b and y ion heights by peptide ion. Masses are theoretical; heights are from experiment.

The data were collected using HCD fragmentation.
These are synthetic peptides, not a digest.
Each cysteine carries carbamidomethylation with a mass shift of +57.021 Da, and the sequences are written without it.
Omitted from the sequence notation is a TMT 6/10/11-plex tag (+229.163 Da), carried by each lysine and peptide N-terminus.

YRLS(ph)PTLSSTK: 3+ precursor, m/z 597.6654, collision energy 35
<peaks>
239.165 [0.020] [y2++]
275.171 [0.580] [b2++]
331.713 [0.120] [b3++]
376.276 [0.410] [y1]
393.234 [0.060] [b1]
415.212 [0.130] [b4++]
477.323 [0.330] [y2]
481.790 [0.050] [y7++]
514.262 [0.010] [b6++]
564.355 [0.580] [y3]
651.387 [1.000] [y4]
662.419 [0.040] [b3]
764.472 [0.350] [y5]
865.519 [0.070] [y6]
962.572 [0.530] [y7]
</peaks>

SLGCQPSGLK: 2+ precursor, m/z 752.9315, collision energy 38
<peaks>
317.202 [0.530] [b1]
376.276 [0.850] [y1]
430.286 [0.230] [b2]
487.308 [0.180] [b3]
489.360 [0.100] [y2]
546.381 [0.190] [y3]
633.413 [0.100] [y4]
647.338 [0.310] [b4]
730.466 [1.000] [y5]
775.397 [0.430] [b5]
959.482 [0.070] [b7]
1016.503 [0.070] [b8]
1018.555 [0.050] [y7]
1075.577 [0.110] [y8]
1129.587 [0.070] [b9]
1188.661 [0.070] [y9]
</peaks>

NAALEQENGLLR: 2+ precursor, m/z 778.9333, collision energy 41
<peaks>
175.119 [0.890] [y1]
288.203 [0.110] [y2]
344.213 [0.600] [b1]
401.287 [0.030] [y3]
415.250 [0.620] [b2]
458.309 [1.000] [y4]
486.287 [0.840] [b3]
572.352 [0.220] [y5]
599.371 [0.540] [b4]
701.394 [0.040] [y6]
728.414 [0.470] [b5]
829.453 [0.150] [y7]
856.473 [0.190] [b6]
958.495 [0.070] [y8]
985.515 [0.130] [b7]
1071.579 [0.080] [y9]
1099.558 [0.060] [b8]
1142.616 [0.090] [y10]
1156.580 [0.060] [b9]
1213.654 [0.090] [y11]
1382.748 [0.070] [b11]
</peaks>

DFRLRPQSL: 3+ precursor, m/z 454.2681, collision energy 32
<peaks>
132.102 [0.040] [y1]
219.134 [0.040] [y2]
324.687 [0.030] [b3++]
345.197 [0.740] [b1]
444.245 [0.020] [y4]
459.280 [0.010] [b5++]
492.266 [0.010] [b2]
507.806 [0.050] [b6++]
508.804 [1.000] [y8++]
600.346 [0.010] [y5]
713.430 [0.020] [y6]
</peaks>

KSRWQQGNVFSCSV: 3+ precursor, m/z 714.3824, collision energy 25
<peaks>
118.086 [0.091] [y1]
205.118 [0.455] [y2]
365.149 [0.318] [y3]
452.181 [0.182] [y4]
572.853 [0.045] [b5++]
599.249 [0.091] [y5]
636.883 [0.091] [b6++]
722.415 [0.182] [b8++]
771.949 [0.591] [b9++]
845.483 [1.000] [b10++]
888.999 [0.818] [b11++]
969.014 [0.409] [b12++]
1012.530 [0.136] [b13++]
</peaks>

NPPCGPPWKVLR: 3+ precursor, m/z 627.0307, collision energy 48
<peaks>
175.119 [0.360] [y1]
288.203 [0.050] [y2]
344.213 [1.000] [b1]
387.271 [0.060] [y3]
441.266 [0.170] [b2]
514.334 [0.040] [y6++]
562.861 [0.040] [y7++]
591.371 [0.030] [y8++]
671.387 [0.050] [y9++]
698.349 [0.040] [b4]
719.913 [0.070] [y10++]
744.529 [0.020] [y4]
755.371 [0.120] [b5]
768.440 [0.030] [y11++]
930.609 [0.010] [y5]
1027.661 [0.060] [y6]
1124.714 [0.030] [y7]
1181.736 [0.020] [y8]
1341.766 [0.020] [y9]
1438.819 [0.030] [y10]
</peaks>

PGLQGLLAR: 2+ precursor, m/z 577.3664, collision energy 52
<peaks>
175.119 [1.000] [y1]
246.156 [0.130] [y2]
359.240 [0.080] [y3]
384.244 [0.530] [b2]
472.324 [0.040] [y4]
497.328 [0.490] [b3]
529.346 [0.100] [y5]
625.387 [0.360] [b4]
657.404 [0.050] [y6]
682.409 [0.660] [b5]
795.493 [0.100] [b6]
827.510 [0.040] [y8]
</peaks>

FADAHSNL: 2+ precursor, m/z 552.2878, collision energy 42
<peaks>
132.102 [0.010] [y1]
246.145 [0.020] [y2]
377.239 [0.100] [b1]
386.203 [0.150] [b5++]
429.719 [0.080] [b6++]
448.276 [0.080] [b2]
470.236 [0.010] [y4]
486.740 [0.020] [b7++]
563.303 [1.000] [b3]
634.340 [0.590] [b4]
771.399 [0.010] [b5]
</peaks>

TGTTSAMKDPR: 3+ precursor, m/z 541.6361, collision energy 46
<peaks>
175.119 [0.530] [y1]
272.172 [1.000] [y2]
331.218 [0.040] [b1]
388.239 [0.030] [b2]
489.287 [0.050] [b3]
590.335 [0.040] [b4]
618.855 [0.020] [b8++]
676.368 [0.060] [b9++]
677.367 [0.080] [b5]
748.404 [0.070] [b6]
879.444 [0.040] [b7]
</peaks>

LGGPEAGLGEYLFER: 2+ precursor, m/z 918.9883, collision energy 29
<peaks>
175.119 [0.840] [y1]
304.162 [0.050] [y2]
343.254 [1.000] [b1]
400.276 [0.430] [b2]
451.230 [0.130] [y3]
457.297 [0.490] [b3]
564.314 [0.100] [y4]
683.393 [0.560] [b5]
690.843 [0.030] [y12++]
727.377 [0.630] [y5]
754.430 [0.340] [b6]
811.451 [0.240] [b7]
856.420 [0.030] [y6]
913.441 [0.260] [y7]
924.535 [0.340] [b8]
981.557 [0.050] [b9]
1026.526 [0.040] [y8]
1083.547 [0.390] [y9]
1110.599 [0.610] [b10]
1154.584 [0.460] [y10]
1273.663 [0.250] [b11]
1380.679 [0.320] [y12]
1386.747 [0.270] [b12]
1437.701 [0.310] [y13]
1494.722 [1.000] [y14]
1533.815 [0.140] [b13]
1662.858 [0.420] [b14]
</peaks>